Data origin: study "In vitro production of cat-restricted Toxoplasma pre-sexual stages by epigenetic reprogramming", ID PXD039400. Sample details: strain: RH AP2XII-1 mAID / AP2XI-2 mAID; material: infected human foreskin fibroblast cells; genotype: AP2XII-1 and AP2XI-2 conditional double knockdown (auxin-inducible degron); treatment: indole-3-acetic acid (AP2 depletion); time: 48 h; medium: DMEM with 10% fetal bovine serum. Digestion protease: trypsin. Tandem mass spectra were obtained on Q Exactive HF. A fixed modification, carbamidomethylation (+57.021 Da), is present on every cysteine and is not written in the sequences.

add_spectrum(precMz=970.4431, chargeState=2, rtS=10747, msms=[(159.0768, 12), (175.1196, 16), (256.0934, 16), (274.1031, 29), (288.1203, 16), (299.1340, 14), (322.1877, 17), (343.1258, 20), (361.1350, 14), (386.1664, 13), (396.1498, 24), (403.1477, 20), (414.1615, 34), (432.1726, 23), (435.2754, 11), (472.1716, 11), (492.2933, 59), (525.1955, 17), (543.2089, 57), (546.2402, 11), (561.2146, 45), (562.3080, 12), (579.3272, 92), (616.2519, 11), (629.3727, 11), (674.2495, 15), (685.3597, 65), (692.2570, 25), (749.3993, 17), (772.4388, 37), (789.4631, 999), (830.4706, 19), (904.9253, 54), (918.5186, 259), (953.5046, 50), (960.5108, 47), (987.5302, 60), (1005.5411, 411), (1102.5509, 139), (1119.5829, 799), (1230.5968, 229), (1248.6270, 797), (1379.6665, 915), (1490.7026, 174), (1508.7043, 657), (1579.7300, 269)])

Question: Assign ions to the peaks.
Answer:
mz,ion
159.0768,b2
175.1196,y1
256.0934,b3-H2O
274.1031,b3
288.1203,internal SAE
322.1877,y2
343.1258,b4-H2O
361.1350,b4
403.1477,internal DSAE
414.1615,b5-H2O
432.1726,b5
435.2754,y3
492.2933,y4
543.2089,b6-H2O
561.2146,b6
579.3272,y5
674.2495,b7-H2O
692.2570,b7
772.4388,y7-NH3
789.4631,y7
987.5302,y9-H2O
1005.5411,y9
1102.5509,y10-NH3
1119.5829,y10
1248.6270,y11
1379.6665,y12
1490.7026,y13-H2O
1508.7043,y13
1579.7300,y14

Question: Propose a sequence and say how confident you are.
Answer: SADSAEMENSEPLSGLFR (99%)

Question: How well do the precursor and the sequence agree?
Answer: Against the calculated m/z of 970.4387, the error is +4.5 ppm.

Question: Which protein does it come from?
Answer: Uncharacterized protein (BN1205_009920, A0A0F7UQP2, Toxoplasma gondii), residues 1277 to 1294 (not unique: other genes encoding it, 1).

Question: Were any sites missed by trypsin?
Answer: Zero missed sites.

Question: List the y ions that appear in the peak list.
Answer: y1, y2, y3, y4, y5, y7, y9, y10, y11, y12, y13 and y14.